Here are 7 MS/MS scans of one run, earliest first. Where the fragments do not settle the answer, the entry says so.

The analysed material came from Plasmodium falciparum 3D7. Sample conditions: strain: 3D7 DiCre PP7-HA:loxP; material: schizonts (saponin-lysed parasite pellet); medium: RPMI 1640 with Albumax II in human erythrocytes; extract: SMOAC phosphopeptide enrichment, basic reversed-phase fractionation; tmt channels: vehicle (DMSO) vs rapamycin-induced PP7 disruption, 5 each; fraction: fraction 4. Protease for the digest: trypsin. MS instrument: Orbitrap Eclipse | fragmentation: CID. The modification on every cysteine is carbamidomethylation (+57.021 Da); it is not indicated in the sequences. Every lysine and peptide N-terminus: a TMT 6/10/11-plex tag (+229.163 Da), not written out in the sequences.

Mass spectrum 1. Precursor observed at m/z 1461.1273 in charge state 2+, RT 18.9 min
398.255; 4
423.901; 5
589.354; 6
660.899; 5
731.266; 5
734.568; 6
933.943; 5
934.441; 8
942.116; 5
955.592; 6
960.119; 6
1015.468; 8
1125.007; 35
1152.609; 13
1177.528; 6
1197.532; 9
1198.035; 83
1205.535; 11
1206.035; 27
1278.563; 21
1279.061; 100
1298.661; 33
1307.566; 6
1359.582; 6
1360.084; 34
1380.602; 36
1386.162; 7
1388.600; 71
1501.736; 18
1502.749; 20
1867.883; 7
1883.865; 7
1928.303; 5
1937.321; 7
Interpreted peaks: -
ID: unassigned

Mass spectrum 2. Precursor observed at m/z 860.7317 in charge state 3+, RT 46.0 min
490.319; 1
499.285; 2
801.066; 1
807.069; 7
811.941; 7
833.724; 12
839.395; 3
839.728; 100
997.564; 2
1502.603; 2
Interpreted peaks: 1502.603 -> y9
ID: DYINLVMEIMDY(+79.97)DLS(+79.97)K
Est. probability: 30%
Not ruled out: DY(+79.97)INLVMEIMDYDLS(+79.97)K 20%; other 50%
Localization is not certain.

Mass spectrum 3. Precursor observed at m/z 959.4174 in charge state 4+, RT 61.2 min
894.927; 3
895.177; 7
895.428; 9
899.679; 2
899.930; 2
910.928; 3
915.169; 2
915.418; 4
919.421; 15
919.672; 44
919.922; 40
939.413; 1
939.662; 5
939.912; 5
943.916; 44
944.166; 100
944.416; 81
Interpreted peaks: -
ID: unknown

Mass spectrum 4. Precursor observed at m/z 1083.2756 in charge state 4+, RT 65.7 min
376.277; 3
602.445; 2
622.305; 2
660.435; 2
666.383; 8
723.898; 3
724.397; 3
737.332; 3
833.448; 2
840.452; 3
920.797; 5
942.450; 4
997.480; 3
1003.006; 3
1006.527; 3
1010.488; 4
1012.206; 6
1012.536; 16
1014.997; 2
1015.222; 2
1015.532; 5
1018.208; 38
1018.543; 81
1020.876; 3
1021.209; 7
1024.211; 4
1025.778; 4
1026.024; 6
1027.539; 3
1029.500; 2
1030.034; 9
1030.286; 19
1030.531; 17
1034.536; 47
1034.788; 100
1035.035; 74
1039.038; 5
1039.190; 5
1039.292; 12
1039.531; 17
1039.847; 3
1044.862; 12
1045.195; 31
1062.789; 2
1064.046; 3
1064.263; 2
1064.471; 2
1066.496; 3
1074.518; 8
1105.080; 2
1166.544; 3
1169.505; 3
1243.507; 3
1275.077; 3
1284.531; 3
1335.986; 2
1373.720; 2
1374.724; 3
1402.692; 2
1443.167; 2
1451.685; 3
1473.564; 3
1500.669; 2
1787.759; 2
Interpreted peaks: -
ID: no peptide assigned

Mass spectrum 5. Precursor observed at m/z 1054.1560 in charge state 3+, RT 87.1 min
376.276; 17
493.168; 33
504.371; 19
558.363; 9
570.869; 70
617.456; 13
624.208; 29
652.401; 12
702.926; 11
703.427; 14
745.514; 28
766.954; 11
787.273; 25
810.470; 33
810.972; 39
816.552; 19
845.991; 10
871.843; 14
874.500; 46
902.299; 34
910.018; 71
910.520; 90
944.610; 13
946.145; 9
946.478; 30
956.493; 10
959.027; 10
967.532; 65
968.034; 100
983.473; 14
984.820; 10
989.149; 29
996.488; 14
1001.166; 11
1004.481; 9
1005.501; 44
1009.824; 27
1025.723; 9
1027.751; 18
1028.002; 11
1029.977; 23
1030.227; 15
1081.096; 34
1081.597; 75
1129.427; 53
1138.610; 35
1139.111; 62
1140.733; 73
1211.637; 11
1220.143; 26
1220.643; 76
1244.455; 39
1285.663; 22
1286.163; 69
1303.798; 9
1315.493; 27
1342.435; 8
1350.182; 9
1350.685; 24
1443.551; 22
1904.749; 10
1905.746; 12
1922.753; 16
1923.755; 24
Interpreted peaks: -
ID: unassigned

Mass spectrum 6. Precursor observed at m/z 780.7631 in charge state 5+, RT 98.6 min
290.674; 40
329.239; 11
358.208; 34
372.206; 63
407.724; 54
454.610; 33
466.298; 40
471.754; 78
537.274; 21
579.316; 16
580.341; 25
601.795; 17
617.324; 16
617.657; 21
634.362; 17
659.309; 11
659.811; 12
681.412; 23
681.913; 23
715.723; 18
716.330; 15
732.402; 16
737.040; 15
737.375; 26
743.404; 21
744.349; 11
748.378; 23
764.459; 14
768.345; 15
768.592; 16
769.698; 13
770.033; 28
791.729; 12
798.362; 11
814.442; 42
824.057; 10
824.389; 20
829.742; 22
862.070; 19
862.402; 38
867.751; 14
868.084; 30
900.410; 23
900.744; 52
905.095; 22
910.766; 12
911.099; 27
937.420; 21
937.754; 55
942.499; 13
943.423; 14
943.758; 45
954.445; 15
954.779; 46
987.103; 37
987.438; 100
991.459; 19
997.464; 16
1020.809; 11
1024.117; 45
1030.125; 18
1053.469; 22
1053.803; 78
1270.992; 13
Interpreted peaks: -
ID: unknown

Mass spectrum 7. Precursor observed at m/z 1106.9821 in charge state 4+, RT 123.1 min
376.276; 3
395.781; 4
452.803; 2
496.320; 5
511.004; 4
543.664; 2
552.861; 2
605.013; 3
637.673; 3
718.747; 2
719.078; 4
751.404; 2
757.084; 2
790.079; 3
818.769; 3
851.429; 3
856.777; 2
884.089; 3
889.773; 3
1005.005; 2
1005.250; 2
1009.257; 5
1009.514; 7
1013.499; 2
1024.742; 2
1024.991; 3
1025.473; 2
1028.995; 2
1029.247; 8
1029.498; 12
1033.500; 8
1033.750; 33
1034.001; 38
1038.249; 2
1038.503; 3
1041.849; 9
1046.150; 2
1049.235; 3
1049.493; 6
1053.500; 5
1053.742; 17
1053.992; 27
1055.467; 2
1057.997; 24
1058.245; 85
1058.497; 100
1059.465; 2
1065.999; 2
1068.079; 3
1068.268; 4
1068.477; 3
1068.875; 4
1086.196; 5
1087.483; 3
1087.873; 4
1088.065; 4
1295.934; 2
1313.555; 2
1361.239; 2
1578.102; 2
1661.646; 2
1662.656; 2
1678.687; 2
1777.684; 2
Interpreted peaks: -
ID: unknown